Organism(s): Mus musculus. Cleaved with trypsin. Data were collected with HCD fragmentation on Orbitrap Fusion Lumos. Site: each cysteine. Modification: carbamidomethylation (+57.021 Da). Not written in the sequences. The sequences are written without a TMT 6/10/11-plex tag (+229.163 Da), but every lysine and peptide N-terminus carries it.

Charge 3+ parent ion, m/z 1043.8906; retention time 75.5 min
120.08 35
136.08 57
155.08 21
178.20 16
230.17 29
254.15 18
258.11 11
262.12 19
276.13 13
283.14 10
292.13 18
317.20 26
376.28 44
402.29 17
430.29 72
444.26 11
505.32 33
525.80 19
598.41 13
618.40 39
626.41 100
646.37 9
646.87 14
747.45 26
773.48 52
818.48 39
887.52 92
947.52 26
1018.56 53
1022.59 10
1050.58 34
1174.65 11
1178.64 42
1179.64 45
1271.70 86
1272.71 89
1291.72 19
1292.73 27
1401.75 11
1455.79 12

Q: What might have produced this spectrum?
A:
1. SIPVFNYQLYFQEPGVAEAELEK 99%

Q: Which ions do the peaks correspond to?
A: 120.08 (F immonium); 136.08 (Y immonium); 155.08 (internal PG); 230.17 (cleaved tag); 254.15 (internal PGV); 258.11 (internal QE); 262.12 (internal FN); 276.13 (internal FQ); 292.13 (internal YQ); 317.20 (b1); 376.28 (y1); 402.29 (a2); 430.29 (b2); 505.32 (y2); 598.41 (a4); 618.40 (y3); 626.41 (b4); 747.45 (y4); 773.48 (b5); 818.48 (y5); 887.52 (b6); 947.52 (y6); 1018.56 (y7); 1022.59 (a7); 1050.58 (b7); 1174.65 (y9); 1178.64 (b8); 1179.64 (b8 13C); 1271.70 (y10); 1272.71 (y10 13C); 1291.72 (b9); 1292.73 (b9 13C)